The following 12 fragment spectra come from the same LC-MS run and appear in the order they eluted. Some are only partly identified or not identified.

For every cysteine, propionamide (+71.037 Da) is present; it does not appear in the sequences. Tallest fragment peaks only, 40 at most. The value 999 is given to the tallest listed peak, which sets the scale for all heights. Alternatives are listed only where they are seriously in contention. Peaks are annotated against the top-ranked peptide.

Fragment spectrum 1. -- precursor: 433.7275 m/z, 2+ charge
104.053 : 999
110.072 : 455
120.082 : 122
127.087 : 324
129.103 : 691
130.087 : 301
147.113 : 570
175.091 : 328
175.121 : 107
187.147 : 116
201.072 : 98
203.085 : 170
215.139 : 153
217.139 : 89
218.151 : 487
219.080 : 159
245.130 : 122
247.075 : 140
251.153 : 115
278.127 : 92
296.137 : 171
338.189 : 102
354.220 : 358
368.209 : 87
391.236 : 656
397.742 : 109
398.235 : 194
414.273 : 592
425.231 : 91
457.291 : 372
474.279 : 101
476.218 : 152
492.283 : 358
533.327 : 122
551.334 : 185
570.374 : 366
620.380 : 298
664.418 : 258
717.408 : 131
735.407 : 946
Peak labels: 147.113 [y1 +K], 391.236 [y3 +PF], 492.283 [y4 +T], 620.380 [y5 +K], 735.407 [y6 +D], 368.209 [y6(2+)], 247.075 [b2 +MD], 476.218 [b4 +KT], 129.103 [y1-18], 130.087 [y1-17], 474.279 [y4-18], 219.080 [a2], 245.130 [internal PF], 104.053 [Imm-M], 120.082 [Imm-F]
Putative peptide: MDKTPFK
ID confidence: 99%

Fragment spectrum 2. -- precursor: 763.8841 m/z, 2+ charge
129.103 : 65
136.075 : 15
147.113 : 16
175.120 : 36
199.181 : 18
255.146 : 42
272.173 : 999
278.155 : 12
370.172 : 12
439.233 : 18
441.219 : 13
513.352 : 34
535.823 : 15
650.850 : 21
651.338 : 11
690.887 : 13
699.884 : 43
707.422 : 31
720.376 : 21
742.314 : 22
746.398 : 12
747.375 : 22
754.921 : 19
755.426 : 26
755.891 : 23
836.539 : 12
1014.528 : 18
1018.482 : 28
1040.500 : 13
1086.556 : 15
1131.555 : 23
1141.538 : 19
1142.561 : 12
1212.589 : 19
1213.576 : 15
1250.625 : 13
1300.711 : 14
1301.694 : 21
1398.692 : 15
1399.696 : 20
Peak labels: 147.113 [y1 +K], 278.155 [y2 +M], 441.219 [y3 +Y], 742.314 [y6 +GED], 1141.538 [y10], 1398.692 [y13 +SVA], 1086.556 [b11], 129.103 [y1-18], 136.075 [Imm-Y], 1399.696 [y13 13C]
Putative peptide: KSVATNALGEDYMK
ID confidence: 90%

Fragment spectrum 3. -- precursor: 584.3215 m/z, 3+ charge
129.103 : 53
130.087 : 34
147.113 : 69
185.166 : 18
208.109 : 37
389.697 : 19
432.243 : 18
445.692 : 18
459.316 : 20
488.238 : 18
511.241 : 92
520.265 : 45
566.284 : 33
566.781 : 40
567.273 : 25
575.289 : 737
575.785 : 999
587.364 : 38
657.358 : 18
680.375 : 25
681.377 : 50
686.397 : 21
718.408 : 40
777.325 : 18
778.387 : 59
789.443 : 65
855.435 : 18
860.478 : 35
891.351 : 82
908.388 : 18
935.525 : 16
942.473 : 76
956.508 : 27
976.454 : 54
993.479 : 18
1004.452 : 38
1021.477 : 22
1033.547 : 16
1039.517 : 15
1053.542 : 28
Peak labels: 147.113 [y1 +K], 587.364 [y5], 718.408 [y6 +M], 789.443 [y7 +A], 860.478 [y8 +A], 778.387 [b7], 389.697 [b7(2+)], 1033.547 [b10 +IAA], 129.103 [y1-18], 130.087 [y1-17]
Putative peptide: IGEHNINIAAMQVGRK
ID confidence: 90%

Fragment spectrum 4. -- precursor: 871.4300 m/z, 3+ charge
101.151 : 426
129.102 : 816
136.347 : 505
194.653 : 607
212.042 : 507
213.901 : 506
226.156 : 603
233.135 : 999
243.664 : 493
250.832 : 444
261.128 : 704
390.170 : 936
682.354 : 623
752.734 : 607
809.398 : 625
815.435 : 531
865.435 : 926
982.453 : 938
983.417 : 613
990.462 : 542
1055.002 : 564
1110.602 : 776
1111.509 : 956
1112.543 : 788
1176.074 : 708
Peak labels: 982.453 [y9], 1111.509 [y10 +E], 1055.002 [y18(2+)], 1176.074 [y20(2+) +EI], 261.128 [b2 +M(+15.99)L], 390.170 [b3 +E], 129.102 [y1-18], 233.135 [a2]
Putative peptide: M(+15.99)LEIEKPKIECVESSPDNTYAK at M+1
ID confidence: 60%
Also possible: something else, 40%

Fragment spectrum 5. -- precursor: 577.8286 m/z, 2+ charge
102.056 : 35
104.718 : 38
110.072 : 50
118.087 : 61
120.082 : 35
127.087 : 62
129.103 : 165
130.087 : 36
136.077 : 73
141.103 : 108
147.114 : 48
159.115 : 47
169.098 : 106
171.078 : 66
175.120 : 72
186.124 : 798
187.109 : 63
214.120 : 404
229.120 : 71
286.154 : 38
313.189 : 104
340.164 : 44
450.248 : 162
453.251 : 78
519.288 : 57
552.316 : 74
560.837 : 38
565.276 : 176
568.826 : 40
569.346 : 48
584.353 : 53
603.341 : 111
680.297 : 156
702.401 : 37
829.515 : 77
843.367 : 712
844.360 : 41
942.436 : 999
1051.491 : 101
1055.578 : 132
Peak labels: 118.087 [y1 +V], 603.341 [y5], 702.401 [y6 +V], 1055.578 [y9 +SH(+15.99)L], 187.109 [b2 +VS], 340.164 [b3 +H(+15.99)], 453.251 [b4 +L], 552.316 [b5 +V], 519.288 [b9(2+)], 229.120 [y2-18], 169.098 [b2-18], 159.115 [a2], 568.826 [parent-18(2+)], 102.056 [Imm-E], 110.072 [Imm-H]
Putative peptide: VSH(+15.99)LVKVEEV
ID confidence: 90%

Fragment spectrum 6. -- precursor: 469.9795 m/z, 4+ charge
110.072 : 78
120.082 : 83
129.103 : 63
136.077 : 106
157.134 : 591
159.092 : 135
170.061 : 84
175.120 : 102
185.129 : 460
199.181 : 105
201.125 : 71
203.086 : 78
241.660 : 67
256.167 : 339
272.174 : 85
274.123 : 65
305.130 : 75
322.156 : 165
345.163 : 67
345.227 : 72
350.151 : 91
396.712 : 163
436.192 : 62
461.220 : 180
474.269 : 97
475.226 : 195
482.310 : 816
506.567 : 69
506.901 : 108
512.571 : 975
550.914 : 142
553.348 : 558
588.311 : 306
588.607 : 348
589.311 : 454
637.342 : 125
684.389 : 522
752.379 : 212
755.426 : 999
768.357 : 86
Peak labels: 175.120 [y1 +R], 345.227 [y3 +VA], 474.269 [y4 +E], 768.357 [y13(2+)], 512.571 [y13(3+)], 550.914 [y14(3+) +D], 588.607 [y15(3+) +L], 199.181 [a2], 256.167 [internal VVG], 110.072 [Imm-H], 136.077 [Imm-Y]
Putative peptide: ILDPNVVGQEHYEVAR and a calcium ion in place of two protons (+37.947 Da), position not fixed by the fragments
ID confidence: 40%
Also possible: something else, 60%

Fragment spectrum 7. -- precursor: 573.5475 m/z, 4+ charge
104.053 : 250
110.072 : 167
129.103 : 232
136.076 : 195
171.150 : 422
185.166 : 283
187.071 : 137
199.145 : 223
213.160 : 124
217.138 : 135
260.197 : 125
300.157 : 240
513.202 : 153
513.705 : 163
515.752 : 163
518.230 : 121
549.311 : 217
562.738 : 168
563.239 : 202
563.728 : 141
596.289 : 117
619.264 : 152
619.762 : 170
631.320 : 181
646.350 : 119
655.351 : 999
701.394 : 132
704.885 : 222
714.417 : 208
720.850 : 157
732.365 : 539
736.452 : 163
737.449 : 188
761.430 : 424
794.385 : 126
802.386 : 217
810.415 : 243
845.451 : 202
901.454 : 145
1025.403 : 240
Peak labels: no ion series assigned
Putative peptide: not identified

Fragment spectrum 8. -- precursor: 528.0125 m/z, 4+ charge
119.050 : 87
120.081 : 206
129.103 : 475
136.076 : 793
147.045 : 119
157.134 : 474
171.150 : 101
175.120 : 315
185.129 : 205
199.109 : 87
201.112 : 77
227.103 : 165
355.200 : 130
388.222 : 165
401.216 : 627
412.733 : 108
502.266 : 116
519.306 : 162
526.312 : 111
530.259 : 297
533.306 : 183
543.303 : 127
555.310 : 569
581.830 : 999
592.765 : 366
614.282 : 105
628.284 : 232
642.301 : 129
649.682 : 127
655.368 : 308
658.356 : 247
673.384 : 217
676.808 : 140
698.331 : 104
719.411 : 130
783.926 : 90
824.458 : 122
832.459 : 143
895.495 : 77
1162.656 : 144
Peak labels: 175.120 [y1 +R], 401.216 [y3 +PE], 201.112 [y3(2+)], 530.259 [y4 +E], 658.356 [y5 +K], 642.301 [y17(3+)], 185.129 [b2 +AI], 157.134 [a2], 355.200 [internal KEP], 120.081 [Imm-F]
Putative peptide: AIVVDSPTTFDAPVKEPER with a calcium ion in place of two protons (+37.947 Da) (unlocalised)
ID confidence: 40%
Also possible: something else, 60%

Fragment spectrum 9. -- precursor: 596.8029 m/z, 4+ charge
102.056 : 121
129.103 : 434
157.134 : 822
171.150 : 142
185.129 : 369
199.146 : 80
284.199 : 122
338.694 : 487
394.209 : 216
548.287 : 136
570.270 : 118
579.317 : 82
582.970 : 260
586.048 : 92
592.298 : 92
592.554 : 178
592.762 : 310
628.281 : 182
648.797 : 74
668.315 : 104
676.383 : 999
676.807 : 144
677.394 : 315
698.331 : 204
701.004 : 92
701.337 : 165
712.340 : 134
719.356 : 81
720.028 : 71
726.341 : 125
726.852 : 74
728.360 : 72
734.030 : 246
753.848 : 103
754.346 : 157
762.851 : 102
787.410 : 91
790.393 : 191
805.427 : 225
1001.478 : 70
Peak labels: 676.383 [y5], 338.694 [y5(2+)], 805.427 [y6 +E], 1001.478 [y17(2+)], 701.004 [y18(3+) +V], 734.030 [y19(3+) +V], 185.129 [b2 +AI], 284.199 [b3 +V], 790.393 [b15(2+)], 129.103 [y1-18], 787.410 [y6-18], 394.209 [y6-18(2+)], 157.134 [a2], 592.298 [parent-18(4+)], 592.554 [parent-17(4+)], 171.150 [internal VV-28], 199.146 [internal VV], 102.056 [Imm-E], 701.337 [y18(3+) 13C]
Putative peptide: AIVVDSPTTFDAPVKEPERFK, carrying a calcium ion in place of two protons (+37.947 Da) at an undetermined site
ID confidence: 40%
Also possible: something else, 60%

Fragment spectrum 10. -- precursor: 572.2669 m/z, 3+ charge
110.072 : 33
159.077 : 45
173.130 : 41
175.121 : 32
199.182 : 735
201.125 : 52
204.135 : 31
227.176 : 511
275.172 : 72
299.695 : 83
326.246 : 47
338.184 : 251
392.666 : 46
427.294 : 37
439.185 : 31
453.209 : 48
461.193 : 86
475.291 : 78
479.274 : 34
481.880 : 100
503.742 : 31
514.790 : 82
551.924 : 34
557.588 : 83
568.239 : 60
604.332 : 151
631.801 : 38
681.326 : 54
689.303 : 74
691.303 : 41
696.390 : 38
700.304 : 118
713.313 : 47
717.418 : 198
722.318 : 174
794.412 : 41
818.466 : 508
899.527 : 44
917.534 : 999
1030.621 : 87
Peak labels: 175.121 [y1 +R], 338.184 [y2 +Y], 453.209 [y3 +D], 568.239 [y4 +D], 681.326 [y5 +I], 794.412 [y6 +L], 722.318 [y11(2+)], 481.880 [y11(3+)], 159.077 [b2 +TG], 461.193 [b8(2+)], 631.801 [b11(2+) +LID], 689.303 [b12(2+) +D], 713.313 [y11-18(2+)], 110.072 [Imm-H]
Putative peptide: TGIPFTEHLIDDYR plus a calcium ion in place of two protons (+37.947 Da), site not determined
ID confidence: 90%

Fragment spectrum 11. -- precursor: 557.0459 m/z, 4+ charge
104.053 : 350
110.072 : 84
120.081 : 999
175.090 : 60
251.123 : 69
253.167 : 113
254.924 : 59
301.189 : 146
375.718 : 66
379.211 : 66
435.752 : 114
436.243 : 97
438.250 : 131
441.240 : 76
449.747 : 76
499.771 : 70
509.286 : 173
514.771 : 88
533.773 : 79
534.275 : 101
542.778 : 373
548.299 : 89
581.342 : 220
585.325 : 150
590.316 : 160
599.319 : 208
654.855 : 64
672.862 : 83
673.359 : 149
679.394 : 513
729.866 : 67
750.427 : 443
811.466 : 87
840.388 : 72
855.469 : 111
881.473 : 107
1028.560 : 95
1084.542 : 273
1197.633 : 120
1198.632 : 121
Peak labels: 301.189 [y3 +GPK], 438.250 [y4 +H], 509.286 [y5 +A], 679.394 [y7 +GL], 750.427 [y8 +A], 375.718 [y8(2+)], 881.473 [y9 +M], 441.240 [y9(2+)], 1028.560 [y10 +F], 514.771 [y10(2+)], 1198.632 [y12 +GI], 581.342 [b5], 811.466 [b7 +FT(-18.01)], 449.747 [b8(2+) +S], 1084.542 [b10 +EG], 542.778 [b10(2+)], 1197.633 [b11 +I], 599.319 [b11(2+)], 672.862 [b12(2+) +F], 253.167 [b2-17], 533.773 [b10-18(2+)], 590.316 [b11-18(2+)], 729.866 [b13-17(2+)], 379.211 [internal GLAH], 104.053 [Imm-M], 110.072 [Imm-H], 120.081 [Imm-F], 534.275 [b10-18(2+) 13C]
Putative peptide: LRPVDFT(-18.01)SEGIFMAGLAHGPK
ID confidence: 45%
Also possible: LRPVDFTS(-18.01)EGIFMAGLAHGPK, 30%; LRPVDFTSE(-18.01)GIFMAGLAHGPK, 10%
These differ only in where the modification sits.

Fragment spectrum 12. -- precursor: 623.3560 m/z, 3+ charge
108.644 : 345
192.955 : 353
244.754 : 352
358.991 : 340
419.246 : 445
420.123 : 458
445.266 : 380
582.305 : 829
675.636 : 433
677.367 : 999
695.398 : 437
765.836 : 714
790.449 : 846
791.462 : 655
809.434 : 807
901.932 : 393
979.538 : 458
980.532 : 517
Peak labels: 419.246 [y3 +PFR], 582.305 [y4 +Y], 695.398 [y5 +L], 809.434 [y6 +N], 979.538 [y8 +AV], 677.367 [b6], 790.449 [b7 +I], 445.266 [b8(2+) +V]
Putative peptide: HITPIDIVAVNLYPFR
ID confidence: 90%

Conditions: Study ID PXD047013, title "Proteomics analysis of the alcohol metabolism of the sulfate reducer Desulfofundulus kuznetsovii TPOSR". Taxonomy: Desulfofundulus sp. TPOSR. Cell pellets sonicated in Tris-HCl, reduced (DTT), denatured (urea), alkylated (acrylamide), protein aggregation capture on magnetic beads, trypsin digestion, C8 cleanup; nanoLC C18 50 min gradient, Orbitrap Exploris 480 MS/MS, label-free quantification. Sample details: strain: TPOSR (DSM 110707); genome: GCF_011393055.1; material: cells; treatment: lactate (20 mM) as electron donor; time: mid-exponential phase. enzyme=trypsin. MS/MS on Orbitrap Exploris 480, fragmentation by HCD.